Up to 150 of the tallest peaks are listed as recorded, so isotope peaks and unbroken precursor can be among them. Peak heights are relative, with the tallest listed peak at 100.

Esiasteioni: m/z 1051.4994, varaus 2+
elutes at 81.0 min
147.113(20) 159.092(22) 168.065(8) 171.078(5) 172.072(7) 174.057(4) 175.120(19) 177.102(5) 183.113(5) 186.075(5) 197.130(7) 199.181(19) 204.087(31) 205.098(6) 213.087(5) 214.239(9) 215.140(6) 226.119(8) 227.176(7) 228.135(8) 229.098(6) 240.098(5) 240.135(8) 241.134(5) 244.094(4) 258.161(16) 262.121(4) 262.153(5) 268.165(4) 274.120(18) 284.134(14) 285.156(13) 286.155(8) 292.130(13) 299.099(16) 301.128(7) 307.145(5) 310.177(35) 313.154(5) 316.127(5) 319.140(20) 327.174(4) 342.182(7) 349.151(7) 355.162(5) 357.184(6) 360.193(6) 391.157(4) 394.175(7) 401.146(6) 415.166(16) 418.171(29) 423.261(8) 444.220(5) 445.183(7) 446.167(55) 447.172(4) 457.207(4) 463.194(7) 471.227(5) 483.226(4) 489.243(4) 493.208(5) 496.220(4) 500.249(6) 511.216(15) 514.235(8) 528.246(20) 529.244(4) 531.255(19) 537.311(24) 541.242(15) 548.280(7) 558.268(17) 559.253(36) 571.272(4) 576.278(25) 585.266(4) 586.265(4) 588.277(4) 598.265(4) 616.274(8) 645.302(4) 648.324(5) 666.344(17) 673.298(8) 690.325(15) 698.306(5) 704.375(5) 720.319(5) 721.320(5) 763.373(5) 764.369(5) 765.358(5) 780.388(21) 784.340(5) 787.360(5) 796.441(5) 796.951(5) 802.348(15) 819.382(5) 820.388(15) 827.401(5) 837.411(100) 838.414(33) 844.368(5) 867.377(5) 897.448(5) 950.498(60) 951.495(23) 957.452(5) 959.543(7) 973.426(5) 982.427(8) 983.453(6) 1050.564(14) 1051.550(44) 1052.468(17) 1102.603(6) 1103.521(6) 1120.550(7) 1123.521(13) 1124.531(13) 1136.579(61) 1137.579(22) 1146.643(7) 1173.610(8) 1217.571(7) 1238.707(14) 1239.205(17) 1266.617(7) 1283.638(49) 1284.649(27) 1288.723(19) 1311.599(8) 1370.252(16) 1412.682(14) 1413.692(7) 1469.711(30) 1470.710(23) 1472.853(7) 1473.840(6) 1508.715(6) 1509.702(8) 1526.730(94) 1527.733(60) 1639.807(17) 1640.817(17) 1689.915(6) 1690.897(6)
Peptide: SGFGNLGGEFWLGNENIYK 99%
Mods: none
Calculated mass: 2100.9905 Da
Explained intensity: 58%
Cleavages seen: 16 of 18
Organism: Dreissena polymorpha
Order taken from the database: S1-F3
Peak annotations: 147.113 -> y(1), 159.092 -> Imm-W, 172.072 -> int GN, 177.102 -> int GF-CO, 205.098 -> int GF, 228.135 -> int NL, 244.094 -> int NE, 262.121 -> int GFG, 274.120 -> b(3)-H2O, 285.156 -> int GNL, 292.130 -> b(3), 310.177 -> y(2), 319.140 -> int FGN, 349.151 -> b(4), 423.261 -> y(3), 445.183 -> b(5)-H2O, 446.167 -> b(5)-NH3, 447.172 -> b(5)-NH3 M+1, 463.194 -> b(5), 537.311 -> y(4), 548.280 -> a(6), 558.268 -> b(6)-H2O, 559.253 -> b(6)-NH3, 576.278 -> b(6), 616.274 -> b(7)-NH3, 666.344 -> y(5), 673.298 -> b(8)-NH3, 690.325 -> b(8), 763.373 -> y(6)-NH3, 780.388 -> y(6), 802.348 -> b(9)-NH3, 820.388 -> y(7)-NH3, 837.411 -> y(7), 838.414 -> y(7) M+1, 950.498 -> y(8), 951.495 -> y(8) M+1, 1136.579 -> y(9), 1137.579 -> y(9) M+1, 1266.617 -> y(10)-NH3, 1283.638 -> y(10), 1284.649 -> y(10) M+1, 1412.682 -> y(11), 1413.692 -> y(11) M+1, 1469.711 -> y(12), 1470.710 -> y(12) M+1, 1508.715 -> y(13)-H2O, 1509.702 -> y(13)-NH3, 1526.730 -> y(13), 1527.733 -> y(13) M+1, 1639.807 -> y(14), 1640.817 -> y(14) M+1

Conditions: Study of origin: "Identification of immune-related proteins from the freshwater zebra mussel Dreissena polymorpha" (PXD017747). Origin (species): Dreissena polymorpha. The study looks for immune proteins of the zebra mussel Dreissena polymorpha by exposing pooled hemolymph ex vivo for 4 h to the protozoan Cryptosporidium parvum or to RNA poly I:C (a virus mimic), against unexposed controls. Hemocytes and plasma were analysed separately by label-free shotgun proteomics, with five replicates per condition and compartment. The enzyme used for digestion was trypsin. MS instrument: Q Exactive HF.